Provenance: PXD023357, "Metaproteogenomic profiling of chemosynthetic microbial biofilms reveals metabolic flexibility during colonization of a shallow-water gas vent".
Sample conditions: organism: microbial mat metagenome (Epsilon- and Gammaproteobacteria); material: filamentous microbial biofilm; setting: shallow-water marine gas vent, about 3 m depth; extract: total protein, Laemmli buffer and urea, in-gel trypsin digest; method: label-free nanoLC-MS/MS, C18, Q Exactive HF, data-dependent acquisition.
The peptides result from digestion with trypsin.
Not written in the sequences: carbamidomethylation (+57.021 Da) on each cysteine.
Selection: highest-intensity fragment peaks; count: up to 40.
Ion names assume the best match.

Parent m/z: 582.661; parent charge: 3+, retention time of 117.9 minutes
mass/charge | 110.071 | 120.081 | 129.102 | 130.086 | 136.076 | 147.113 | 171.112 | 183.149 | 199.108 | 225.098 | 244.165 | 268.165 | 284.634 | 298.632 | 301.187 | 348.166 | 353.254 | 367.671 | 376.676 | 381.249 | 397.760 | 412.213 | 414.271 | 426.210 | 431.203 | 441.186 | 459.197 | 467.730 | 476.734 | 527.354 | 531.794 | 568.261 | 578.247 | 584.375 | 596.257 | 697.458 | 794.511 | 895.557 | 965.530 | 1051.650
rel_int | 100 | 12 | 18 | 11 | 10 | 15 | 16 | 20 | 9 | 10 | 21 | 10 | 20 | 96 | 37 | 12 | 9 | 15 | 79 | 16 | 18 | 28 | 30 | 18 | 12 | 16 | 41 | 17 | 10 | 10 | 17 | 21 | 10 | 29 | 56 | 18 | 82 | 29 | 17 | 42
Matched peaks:
147.11,y1 +K
244.17,y2 +P
301.19,y3 +G
414.27,y4 +I
527.35,y5 +L
584.38,y6 +G
697.46,y7 +I
794.51,y8 +P
397.76,y8^2+
895.56,y9 +T
1051.65,y11 +GV
225.10,b2 +HS
459.20,b4 +SF
596.26,b5 +H
298.63,b5^2+
348.17,b6^2+ +V
376.68,b7^2+ +G
426.21,b8^2+ +V
476.73,b9^2+ +T
129.10,y1-18
130.09,y1-17
441.19,b4-18
578.25,b5-18
367.67,b7-18^2+
467.73,b9-18^2+
431.20,a4
568.26,a5
171.11,internal IG
199.11,internal TP
268.17,internal PIG
381.25,internal PIGL
110.07,immonium H
120.08,immonium F
Best hit: HSSFHVGVTPIGLIGPK
P(correct): 99%
Molecular formula: C81H128N22O21
Calculated monoisotopic mass: 1744.9624 Da
Explained intensity: 89%
Measured neutral mass: 1744.961 Da
Stretches of unproven order: H1-S2, S3-F4